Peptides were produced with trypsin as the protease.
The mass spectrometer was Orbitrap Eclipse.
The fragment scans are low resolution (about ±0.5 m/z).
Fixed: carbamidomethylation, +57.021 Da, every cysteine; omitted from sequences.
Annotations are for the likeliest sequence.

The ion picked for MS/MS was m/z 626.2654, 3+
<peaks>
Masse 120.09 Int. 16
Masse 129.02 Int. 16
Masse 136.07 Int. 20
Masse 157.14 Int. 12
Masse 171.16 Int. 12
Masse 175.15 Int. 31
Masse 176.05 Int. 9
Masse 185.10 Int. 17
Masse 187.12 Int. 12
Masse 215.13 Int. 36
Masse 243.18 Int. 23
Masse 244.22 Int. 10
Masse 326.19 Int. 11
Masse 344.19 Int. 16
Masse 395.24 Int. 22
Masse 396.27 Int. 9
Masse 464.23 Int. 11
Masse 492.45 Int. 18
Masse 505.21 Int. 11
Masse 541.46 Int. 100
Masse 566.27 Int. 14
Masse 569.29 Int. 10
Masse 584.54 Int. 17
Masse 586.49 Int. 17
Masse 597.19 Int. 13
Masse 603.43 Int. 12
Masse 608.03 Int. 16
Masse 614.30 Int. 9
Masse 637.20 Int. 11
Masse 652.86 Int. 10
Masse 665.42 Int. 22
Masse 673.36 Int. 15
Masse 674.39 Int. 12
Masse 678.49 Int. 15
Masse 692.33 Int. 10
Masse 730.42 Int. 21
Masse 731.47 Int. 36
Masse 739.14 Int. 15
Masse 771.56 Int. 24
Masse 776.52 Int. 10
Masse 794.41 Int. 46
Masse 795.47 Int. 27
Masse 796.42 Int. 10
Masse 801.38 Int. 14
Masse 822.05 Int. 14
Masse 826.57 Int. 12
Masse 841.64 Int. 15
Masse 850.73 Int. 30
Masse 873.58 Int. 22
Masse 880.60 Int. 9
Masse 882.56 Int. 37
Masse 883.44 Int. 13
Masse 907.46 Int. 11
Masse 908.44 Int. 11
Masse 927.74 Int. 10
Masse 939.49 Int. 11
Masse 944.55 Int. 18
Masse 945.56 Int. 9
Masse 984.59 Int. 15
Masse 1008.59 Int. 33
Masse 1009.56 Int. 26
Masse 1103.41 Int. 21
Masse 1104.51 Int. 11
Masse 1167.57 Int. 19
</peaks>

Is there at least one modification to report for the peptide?
Yes, the following: oxidation on M11.

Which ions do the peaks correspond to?
mz,ion
175.15,y1
395.24,y3
673.36,y5
1167.57,y9
584.54,y9++
652.86,y10++
739.14,y12++
882.56,y15++
171.16,b2
157.14,y1-H2O
794.41,y13-H2O++
692.33,b7-H2O
136.07,imm(Y)

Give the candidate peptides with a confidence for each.
LGTEGDHPSYM[Oxidation]YDGYR
Confidence: 0.99
Other possibilities: nothing close

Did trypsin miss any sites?
Zero missed sites.

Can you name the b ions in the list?
b2.